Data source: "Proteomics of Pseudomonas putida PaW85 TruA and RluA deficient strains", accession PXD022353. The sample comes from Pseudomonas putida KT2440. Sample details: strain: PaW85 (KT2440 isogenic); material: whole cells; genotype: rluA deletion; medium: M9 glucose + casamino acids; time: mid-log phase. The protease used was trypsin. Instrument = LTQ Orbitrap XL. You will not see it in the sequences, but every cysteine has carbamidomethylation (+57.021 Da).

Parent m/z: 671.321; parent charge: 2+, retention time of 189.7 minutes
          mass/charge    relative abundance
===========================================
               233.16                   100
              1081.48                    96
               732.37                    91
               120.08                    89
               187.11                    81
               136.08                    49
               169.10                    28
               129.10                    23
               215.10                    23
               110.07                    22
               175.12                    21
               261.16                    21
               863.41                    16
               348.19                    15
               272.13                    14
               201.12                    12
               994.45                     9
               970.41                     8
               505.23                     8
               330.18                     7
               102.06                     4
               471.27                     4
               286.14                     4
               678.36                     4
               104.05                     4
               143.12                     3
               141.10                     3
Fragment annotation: 175.12: y1 +R | 732.37: y6 | 863.41: y7 +M | 994.45: y8 +M | 1081.48: y9 +S | 261.16: b2 +FI | 348.19: b3 +S | 330.18: b3-H2O | 233.16: a2 | 201.12: internal-IS | 102.06: imm. E | 104.05: imm. M | 120.08: imm. F
Top candidate: FISMMPLMESR (confidence 0.99)
PTMs: none
Chemical formula: C58H96N14O16S3
Calculated mass: 1340.6291 Da
Matched intensity: 64%
From protein: Transcriptional regulator, LysR family (PP_4460, Q88EK2)
Order taken from the database: F1-I2, P6-S10